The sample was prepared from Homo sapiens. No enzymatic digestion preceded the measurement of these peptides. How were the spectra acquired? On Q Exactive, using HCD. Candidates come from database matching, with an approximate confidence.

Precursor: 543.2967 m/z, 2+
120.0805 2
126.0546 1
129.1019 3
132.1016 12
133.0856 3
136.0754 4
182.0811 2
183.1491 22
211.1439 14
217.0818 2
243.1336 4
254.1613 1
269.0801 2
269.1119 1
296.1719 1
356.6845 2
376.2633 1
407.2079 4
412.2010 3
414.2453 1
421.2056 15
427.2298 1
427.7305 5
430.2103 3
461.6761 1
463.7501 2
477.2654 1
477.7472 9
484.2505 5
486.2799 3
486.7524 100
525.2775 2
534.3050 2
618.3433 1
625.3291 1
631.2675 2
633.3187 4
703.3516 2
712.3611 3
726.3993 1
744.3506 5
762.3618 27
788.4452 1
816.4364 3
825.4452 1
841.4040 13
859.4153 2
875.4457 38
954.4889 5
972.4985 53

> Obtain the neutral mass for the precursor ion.
1084.579 Da [(m/z − 1.00728) × 2].

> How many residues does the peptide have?
9 residues long.

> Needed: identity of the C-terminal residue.
It is leucine or isoleucine (L/I).

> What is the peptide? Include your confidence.
IPIERESEL
Estimated probability: 0.90
Other contenders: LPIEDRETI [0.05]
More than one peptide fits the precursor and some of the fragments.

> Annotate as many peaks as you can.
132.10 is y1, 183.15 is a2, 211.14 is b2, 217.08 is internal ES, 243.13 is y2-H2O, 477.75 is b8 2+, 486.75 is y8 2+, 625.33 is internal PIERE, 633.32 is y5, 712.36 is internal PIERES, 744.35 is y6-H2O, 762.36 is y6, 825.45 is b7, 875.45 is y7, 954.49 is b8, 972.50 is y8

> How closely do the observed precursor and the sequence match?
Computed m/z 543.2955, giving +2.2 ppm error.

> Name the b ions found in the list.
b2, b7 and b8.

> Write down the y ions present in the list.
y1, y5, y6, y7 and y8.